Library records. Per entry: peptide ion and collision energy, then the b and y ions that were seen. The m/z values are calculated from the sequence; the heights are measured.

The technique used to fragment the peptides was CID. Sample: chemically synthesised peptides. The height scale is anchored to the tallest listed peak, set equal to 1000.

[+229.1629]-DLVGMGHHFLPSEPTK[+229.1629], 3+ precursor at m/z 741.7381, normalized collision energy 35
productMz 345.197, h 20, annotation b1
productMz 376.276, h 30, annotation y1
productMz 444.255, h 20, annotation y6²⁺
productMz 458.281, h 10, annotation b2
productMz 470.250, h 40, annotation b7²⁺
productMz 477.323, h 10, annotation y2
productMz 500.797, h 20, annotation y7²⁺
productMz 538.779, h 290, annotation b8²⁺
productMz 557.350, h 30, annotation b3
productMz 574.376, h 260, annotation y3
productMz 612.313, h 510, annotation b9²⁺
productMz 614.371, h 20, annotation b4
productMz 642.861, h 50, annotation y9²⁺
productMz 668.855, h 1000, annotation b10²⁺
productMz 703.419, h 30, annotation y4
productMz 711.391, h 20, annotation y10²⁺
productMz 717.382, h 40, annotation b11²⁺
productMz 745.412, h 20, annotation b5
productMz 760.898, h 10, annotation b12²⁺
productMz 790.451, h 40, annotation y5
productMz 802.433, h 50, annotation b6
productMz 825.419, h 180, annotation b13²⁺
productMz 833.932, h 20, annotation y13²⁺
productMz 883.466, h 10, annotation y14²⁺
productMz 887.504, h 920, annotation y6
productMz 939.492, h 190, annotation b7
productMz 1000.588, h 170, annotation y7
productMz 1147.656, h 80, annotation y8
productMz 1336.703, h 20, annotation b10

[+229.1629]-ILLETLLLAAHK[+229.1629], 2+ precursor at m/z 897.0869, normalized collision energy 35
productMz 343.254, h 240, annotation b1
productMz 376.276, h 590, annotation y1
productMz 441.292, h 30, annotation y6²⁺
productMz 456.338, h 320, annotation b2
productMz 513.335, h 640, annotation y2
productMz 548.358, h 20, annotation y8²⁺
productMz 569.422, h 270, annotation b3
productMz 584.372, h 580, annotation y3
productMz 655.409, h 870, annotation y4
productMz 669.421, h 40, annotation y10²⁺
productMz 698.465, h 530, annotation b4
productMz 709.453, h 70, annotation b11²⁺
productMz 725.963, h 20, annotation y11²⁺
productMz 768.493, h 660, annotation y5
productMz 799.513, h 330, annotation b5
productMz 881.577, h 570, annotation y6
productMz 912.597, h 550, annotation b6
productMz 994.661, h 270, annotation y7
productMz 1025.681, h 1000, annotation b7
productMz 1095.709, h 370, annotation y8
productMz 1138.765, h 740, annotation b8
productMz 1209.802, h 530, annotation b9
productMz 1224.751, h 350, annotation y9
productMz 1280.839, h 300, annotation b10
productMz 1337.835, h 290, annotation y10
productMz 1417.898, h 170, annotation b11
productMz 1450.919, h 390, annotation y11

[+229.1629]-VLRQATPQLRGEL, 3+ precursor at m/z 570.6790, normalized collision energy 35
productMz 299.716, h 170, annotation b3²⁺
productMz 329.239, h 50, annotation b1
productMz 363.745, h 50, annotation b4²⁺
productMz 399.263, h 60, annotation b5²⁺
productMz 406.735, h 70, annotation y7²⁺
productMz 442.323, h 80, annotation b2
productMz 449.787, h 100, annotation b6²⁺
productMz 457.259, h 50, annotation y8²⁺
productMz 474.267, h 30, annotation y4
productMz 492.777, h 30, annotation y9²⁺
productMz 498.314, h 50, annotation b7²⁺
productMz 556.807, h 1000, annotation y10²⁺
productMz 562.343, h 190, annotation b8²⁺
productMz 587.351, h 40, annotation y5
productMz 598.424, h 30, annotation b3
productMz 618.885, h 170, annotation b9²⁺
productMz 634.857, h 20, annotation y11²⁺
productMz 691.399, h 80, annotation y12²⁺
productMz 696.935, h 20, annotation b10²⁺
productMz 715.410, h 40, annotation y6
productMz 725.446, h 10, annotation b11²⁺
productMz 726.482, h 20, annotation b4
productMz 797.519, h 20, annotation b5
productMz 812.462, h 340, annotation y7
productMz 898.567, h 30, annotation b6
productMz 913.510, h 50, annotation y8
productMz 984.547, h 60, annotation y9
productMz 1112.606, h 50, annotation y10

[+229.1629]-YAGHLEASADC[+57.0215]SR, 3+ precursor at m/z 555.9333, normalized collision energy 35
productMz 175.119, h 20, annotation y1
productMz 262.151, h 10, annotation y2
productMz 329.679, h 1000, annotation b4²⁺
productMz 386.221, h 520, annotation b5²⁺
productMz 393.234, h 10, annotation b1
productMz 422.182, h 220, annotation y3
productMz 450.742, h 980, annotation b6²⁺
productMz 464.271, h 30, annotation b2
productMz 486.261, h 680, annotation b7²⁺
productMz 504.724, h 90, annotation y9²⁺
productMz 521.292, h 670, annotation b3
productMz 529.777, h 140, annotation b8²⁺
productMz 537.209, h 200, annotation y4
productMz 565.296, h 20, annotation b9²⁺
productMz 573.254, h 20, annotation y10²⁺
productMz 608.246, h 240, annotation y5
productMz 622.809, h 270, annotation b10²⁺
productMz 637.283, h 10, annotation y12²⁺
productMz 658.351, h 570, annotation b4
productMz 695.278, h 560, annotation y6
productMz 746.340, h 40, annotation b12²⁺
productMz 766.315, h 700, annotation y7
productMz 771.435, h 30, annotation b5
productMz 895.357, h 500, annotation y8
productMz 900.478, h 10, annotation b6
productMz 1008.441, h 90, annotation y9

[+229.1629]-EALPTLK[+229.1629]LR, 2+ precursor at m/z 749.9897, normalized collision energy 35
productMz 288.203, h 10, annotation y2
productMz 359.213, h 310, annotation b1
productMz 430.250, h 510, annotation b2
productMz 478.826, h 90, annotation y6²⁺
productMz 535.368, h 70, annotation y7²⁺
productMz 543.334, h 530, annotation b3
productMz 570.887, h 420, annotation y8²⁺
productMz 606.392, h 120, annotation b7²⁺
productMz 640.387, h 40, annotation b4
productMz 645.461, h 50, annotation y3
productMz 662.934, h 120, annotation b8²⁺
productMz 741.434, h 300, annotation b5
productMz 758.545, h 30, annotation y4
productMz 854.518, h 40, annotation b6
productMz 859.593, h 30, annotation y5
productMz 956.645, h 1000, annotation y6
productMz 1069.729, h 170, annotation y7
productMz 1140.767, h 250, annotation y8
productMz 1211.776, h 40, annotation b7
productMz 1324.860, h 120, annotation b8

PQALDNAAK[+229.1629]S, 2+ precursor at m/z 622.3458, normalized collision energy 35
productMz 226.119, h 150, annotation b2
productMz 297.156, h 210, annotation b3
productMz 410.240, h 80, annotation b4
productMz 463.308, h 230, annotation y2
productMz 474.272, h 40, annotation y7²⁺
productMz 509.790, h 60, annotation y8²⁺
productMz 525.267, h 440, annotation b5
productMz 534.345, h 500, annotation y3
productMz 569.825, h 1000, annotation b9²⁺
productMz 573.819, h 280, annotation y9²⁺
productMz 605.382, h 810, annotation y4
productMz 639.310, h 20, annotation b6
productMz 710.347, h 50, annotation b7
productMz 719.425, h 410, annotation y5
productMz 781.384, h 60, annotation b8
productMz 834.452, h 300, annotation y6
productMz 947.536, h 150, annotation y7
productMz 1018.573, h 350, annotation y8

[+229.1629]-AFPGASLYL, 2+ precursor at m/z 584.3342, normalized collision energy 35
productMz 295.165, h 480, annotation y2
productMz 408.249, h 40, annotation y3
productMz 448.276, h 160, annotation b2
productMz 495.281, h 40, annotation y4
productMz 566.318, h 80, annotation y5
productMz 673.387, h 80, annotation b5
productMz 720.393, h 120, annotation y7
productMz 760.419, h 120, annotation b6
productMz 873.503, h 1000, annotation b7

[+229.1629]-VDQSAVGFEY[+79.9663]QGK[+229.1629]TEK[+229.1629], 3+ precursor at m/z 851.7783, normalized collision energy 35
productMz 329.239, h 120, annotation b1
productMz 376.276, h 310, annotation y1
productMz 444.266, h 1000, annotation b2
productMz 482.316, h 130, annotation y4²⁺
productMz 505.318, h 110, annotation y2
productMz 510.826, h 230, annotation y5²⁺
productMz 572.324, h 190, annotation b3
productMz 574.856, h 70, annotation y6²⁺
productMz 606.366, h 180, annotation y3
productMz 659.356, h 160, annotation b4
productMz 696.370, h 430, annotation y7²⁺
productMz 730.393, h 380, annotation b5
productMz 760.892, h 70, annotation y8²⁺
productMz 829.462, h 690, annotation b6
productMz 834.426, h 290, annotation y9²⁺
productMz 862.937, h 320, annotation y10²⁺
productMz 886.483, h 210, annotation b7
productMz 912.471, h 300, annotation y11²⁺
productMz 947.989, h 300, annotation y12²⁺
productMz 963.624, h 70, annotation y4
productMz 974.484, h 250, annotation b13²⁺
productMz 991.505, h 210, annotation y13²⁺
productMz 1020.645, h 160, annotation y5
productMz 1025.008, h 10, annotation b14²⁺
productMz 1033.552, h 200, annotation b8
productMz 1055.535, h 100, annotation y14²⁺
productMz 1089.530, h 200, annotation b15²⁺
productMz 1113.048, h 510, annotation y15²⁺
productMz 1148.704, h 110, annotation y6
productMz 1162.594, h 470, annotation b9
productMz 1391.734, h 30, annotation y7
productMz 1405.624, h 60, annotation b10
productMz 1520.776, h 10, annotation y8
productMz 1533.682, h 20, annotation b11
productMz 1590.704, h 30, annotation b12
productMz 1724.866, h 10, annotation y10

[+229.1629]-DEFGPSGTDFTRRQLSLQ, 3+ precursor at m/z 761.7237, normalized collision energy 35
productMz 260.160, h 30, annotation y2
productMz 345.197, h 410, annotation b1
productMz 347.193, h 20, annotation y3
productMz 450.772, h 30, annotation y7²⁺
productMz 460.277, h 20, annotation y4
productMz 474.240, h 180, annotation b2
productMz 501.296, h 60, annotation y8²⁺
productMz 574.830, h 760, annotation y9²⁺
productMz 588.335, h 20, annotation y5
productMz 621.308, h 150, annotation b3
productMz 632.344, h 60, annotation y10²⁺
productMz 678.330, h 290, annotation b4
productMz 682.868, h 40, annotation y11²⁺
productMz 711.378, h 70, annotation y12²⁺
productMz 744.436, h 220, annotation y6
productMz 770.367, h 60, annotation b12²⁺
productMz 775.382, h 30, annotation b5
productMz 803.421, h 70, annotation y14²⁺
productMz 831.932, h 110, annotation y15²⁺
productMz 848.418, h 90, annotation b13²⁺
productMz 862.414, h 130, annotation b6
productMz 900.537, h 20, annotation y7
productMz 905.466, h 470, annotation y16²⁺
productMz 912.447, h 30, annotation b14²⁺
productMz 919.436, h 60, annotation b7
productMz 968.989, h 30, annotation b15²⁺
productMz 969.987, h 1000, annotation y17²⁺
productMz 1001.585, h 40, annotation y8
productMz 1012.505, h 70, annotation b16²⁺
productMz 1020.484, h 70, annotation b8
productMz 1069.047, h 100, annotation b17²⁺
productMz 1135.510, h 520, annotation b9
productMz 1148.653, h 50, annotation y9
productMz 1282.579, h 10, annotation b10
productMz 1364.728, h 10, annotation y11

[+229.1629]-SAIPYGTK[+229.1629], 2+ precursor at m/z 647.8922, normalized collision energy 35
productMz 317.202, h 70, annotation b1
productMz 376.276, h 40, annotation y1
productMz 388.239, h 370, annotation b2
productMz 477.323, h 30, annotation y2
productMz 501.323, h 580, annotation b3
productMz 534.345, h 80, annotation y3
productMz 697.408, h 30, annotation y4
productMz 761.440, h 30, annotation b5
productMz 794.461, h 1000, annotation y5
productMz 818.461, h 10, annotation b6
productMz 907.545, h 60, annotation y6
productMz 919.509, h 20, annotation b7
productMz 978.582, h 40, annotation y7